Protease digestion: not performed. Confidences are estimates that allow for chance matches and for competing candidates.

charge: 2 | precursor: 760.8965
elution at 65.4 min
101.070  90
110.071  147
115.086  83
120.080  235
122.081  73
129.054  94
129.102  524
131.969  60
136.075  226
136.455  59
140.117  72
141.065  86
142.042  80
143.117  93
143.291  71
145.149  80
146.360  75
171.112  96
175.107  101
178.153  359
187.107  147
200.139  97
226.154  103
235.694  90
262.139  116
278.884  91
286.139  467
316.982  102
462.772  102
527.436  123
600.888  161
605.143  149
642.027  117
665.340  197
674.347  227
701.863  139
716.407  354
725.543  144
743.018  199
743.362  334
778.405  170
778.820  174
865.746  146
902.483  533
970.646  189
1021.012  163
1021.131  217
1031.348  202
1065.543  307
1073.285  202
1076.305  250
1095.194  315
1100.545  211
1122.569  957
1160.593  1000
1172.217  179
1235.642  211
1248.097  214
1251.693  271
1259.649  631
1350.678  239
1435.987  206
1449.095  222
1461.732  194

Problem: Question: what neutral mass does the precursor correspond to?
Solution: The expression (m/z − 1.00728) × 2 evaluates to 1519.778 Da.

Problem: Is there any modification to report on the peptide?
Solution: No, none.

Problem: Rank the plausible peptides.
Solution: VADLGYWARQVSVG 0.99

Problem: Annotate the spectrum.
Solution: imm(Q) (101.070), imm(Y) (136.075), a2 (143.117), b2 (171.112), y2 (175.107), internal VS (187.107), y3 (262.139), b3 (286.139), y7 (716.407), y8 (902.483), y9 (1065.543), y10 (1122.569), y11 (1235.642), b11 (1259.649), y12 (1350.678)